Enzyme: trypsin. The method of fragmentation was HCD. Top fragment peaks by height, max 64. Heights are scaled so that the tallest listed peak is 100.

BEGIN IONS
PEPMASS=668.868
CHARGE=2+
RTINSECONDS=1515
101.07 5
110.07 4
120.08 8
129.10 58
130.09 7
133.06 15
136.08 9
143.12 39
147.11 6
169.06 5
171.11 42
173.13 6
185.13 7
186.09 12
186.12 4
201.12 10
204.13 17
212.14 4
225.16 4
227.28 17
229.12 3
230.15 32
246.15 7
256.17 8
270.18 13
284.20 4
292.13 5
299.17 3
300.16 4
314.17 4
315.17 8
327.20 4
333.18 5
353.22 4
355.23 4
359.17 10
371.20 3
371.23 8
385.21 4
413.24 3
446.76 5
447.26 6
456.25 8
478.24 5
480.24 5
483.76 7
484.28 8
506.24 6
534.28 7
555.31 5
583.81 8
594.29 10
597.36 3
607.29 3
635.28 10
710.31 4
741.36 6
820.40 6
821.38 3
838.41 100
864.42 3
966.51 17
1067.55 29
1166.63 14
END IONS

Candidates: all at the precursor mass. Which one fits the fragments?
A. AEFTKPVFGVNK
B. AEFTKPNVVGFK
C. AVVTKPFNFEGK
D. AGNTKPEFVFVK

Choice C, AVVTKPFNFEGK.

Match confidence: 0.99
Marked peaks: {"838.41": "y7", "129.10": "y1-H2O", "171.11": "b2", "143.12": "a2", "230.15": "int TK", "1067.55": "y9", "204.13": "y2", "966.51": "y8", "1166.63": "y10", "270.18": "b3", "635.28": "int PFNFE", "359.17": "int PFN", "594.29": "y5", "201.12": "int VT", "371.23": "b4", "120.08": "F immonium", "583.81": "y10++", "315.17": "y3-H2O", "483.76": "y8++", "534.28": "y9++", "130.09": "y1-NH3", "506.24": "int PFNF", "147.11": "y1", "173.13": "int VT-CO", "820.40": "y7-H2O", "741.36": "y6", "480.24": "y4", "333.18": "y3", "327.20": "int TKP", "212.14": "int TK-H2O", "353.22": "b4-H2O", "186.12": "y2-H2O", "821.38": "y7-NH3"}